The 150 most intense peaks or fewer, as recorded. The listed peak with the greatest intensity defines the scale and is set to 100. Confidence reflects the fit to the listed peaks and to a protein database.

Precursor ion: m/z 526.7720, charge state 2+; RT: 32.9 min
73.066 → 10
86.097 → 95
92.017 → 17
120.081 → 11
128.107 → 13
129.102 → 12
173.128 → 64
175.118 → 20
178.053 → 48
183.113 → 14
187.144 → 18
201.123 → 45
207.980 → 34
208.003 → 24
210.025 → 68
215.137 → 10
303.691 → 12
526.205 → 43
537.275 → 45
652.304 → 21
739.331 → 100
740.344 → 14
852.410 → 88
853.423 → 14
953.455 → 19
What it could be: {"VTLSDYAQR": "99%"}
Modifications: none
Formula: C45H73N13O16
Error: -0.4 ppm
Share of listed intensity explained: 63%
From protein: Trans-hexaprenyltranstransferase (RAM_02755, A0A9R0U5Z7)
Protein's organism: Amycolatopsis mediterranei
Measured neutral mass: 1051.529 Da
What each peak is: 86.097 (immonium L/I); 173.128 (a2); 175.118 (y1); 183.113 (b2-H2O); 187.144 (int TL-CO); 201.123 (b2); 215.137 (int TL); 537.275 (y4); 652.304 (y5); 739.331 (y6); 852.410 (y7); 953.455 (y8)

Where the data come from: Sample source (organism): Amycolatopsis mediterranei S699. Cells lysed in SDS/DTT buffer with heat-freeze cycles and bead beating, acetone/TCA precipitation, trypsin digestion (in-solution or in-gel), nanoLC C18 reversed-phase with data-dependent MS/MS on an Orbitrap. The sample: material: cells. Enzymatic digestion was performed using trypsin. The measurements were made on Q Exactive.